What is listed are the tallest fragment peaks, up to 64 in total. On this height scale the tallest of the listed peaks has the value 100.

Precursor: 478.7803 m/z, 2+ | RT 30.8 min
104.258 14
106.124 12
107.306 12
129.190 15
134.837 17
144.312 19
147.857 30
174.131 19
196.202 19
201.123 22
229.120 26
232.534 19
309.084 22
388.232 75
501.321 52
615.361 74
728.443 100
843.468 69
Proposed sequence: LDLNLGGVR, probability 0.99
Calculated monoisotopic mass: 955.5451 Da; Precursor mass error: +1.0 ppm; Bonds covered: 5 of 8; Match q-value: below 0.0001; Observed mass: 955.546 Da; Order not fixed by the main ion series: G6-R9
Peak identities:
  201.123 a2
  229.120 b2
  388.232 y4
  501.321 y5
  615.361 y6
  728.443 y7
  843.468 y8

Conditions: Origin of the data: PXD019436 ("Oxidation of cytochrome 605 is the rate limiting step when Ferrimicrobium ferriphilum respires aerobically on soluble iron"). This sample is of Ferrimicrobium acidiphilum DSM 19497 origin. Experimental condition: strain: DSM 19497; material: cells. Proteolytic enzyme: trypsin. MS/MS on Orbitrap Fusion, fragmentation by HCD.